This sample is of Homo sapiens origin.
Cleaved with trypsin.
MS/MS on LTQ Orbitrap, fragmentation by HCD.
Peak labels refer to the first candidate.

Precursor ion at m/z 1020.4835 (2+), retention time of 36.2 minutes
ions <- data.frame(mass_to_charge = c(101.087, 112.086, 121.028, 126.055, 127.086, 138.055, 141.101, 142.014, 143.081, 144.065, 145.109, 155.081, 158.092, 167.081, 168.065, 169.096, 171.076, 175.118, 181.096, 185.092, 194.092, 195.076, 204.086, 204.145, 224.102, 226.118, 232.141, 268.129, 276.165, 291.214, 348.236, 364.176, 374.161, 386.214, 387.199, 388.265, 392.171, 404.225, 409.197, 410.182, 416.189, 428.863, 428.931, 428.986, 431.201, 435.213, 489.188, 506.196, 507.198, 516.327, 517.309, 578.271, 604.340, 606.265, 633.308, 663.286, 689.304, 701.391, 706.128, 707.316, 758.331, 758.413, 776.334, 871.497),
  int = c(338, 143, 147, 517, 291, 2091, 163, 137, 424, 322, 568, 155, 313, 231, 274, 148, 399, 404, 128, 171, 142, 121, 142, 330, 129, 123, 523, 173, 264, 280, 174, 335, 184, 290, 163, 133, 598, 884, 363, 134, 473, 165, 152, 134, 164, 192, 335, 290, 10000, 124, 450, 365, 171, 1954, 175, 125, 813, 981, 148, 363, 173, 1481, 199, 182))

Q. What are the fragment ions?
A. immonium R-NH3 = 112.09, int. GP-CO = 127.09, intact tag = 145.11, int. GP = 155.08, y1-NH3 = 158.09, int. PS-H2O = 167.08, y1 = 175.12, int. PS = 185.09, a1 = 204.15, b1 = 232.14, y2 = 276.17, a2 = 364.18, b2-H2O = 374.16, y3-H2O = 386.21, y3-NH3 = 387.20, b2 = 392.17, y3 = 404.23, b3-H2O = 489.19, b3 = 507.20, y4 = 517.31, a4 = 578.27, y5 = 604.34, b4 = 606.27, b5-H2O = 689.30, y6 = 701.39, b5 = 707.32, y7 = 758.41, b6-H2O = 776.33, y8 = 871.50

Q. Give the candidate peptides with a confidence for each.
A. [iTRAQ4plex]-SC[Carbamidomethyl]DVTSNTC[Carbamidomethyl]LGPSIQTR, probability 0.99

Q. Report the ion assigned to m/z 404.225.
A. For m/z 404.225, the assignment is y3: the last 3 residues (QTR), charge 1+.

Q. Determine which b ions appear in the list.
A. b1, b2, b3, b4 and b5.

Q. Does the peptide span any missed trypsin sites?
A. None present.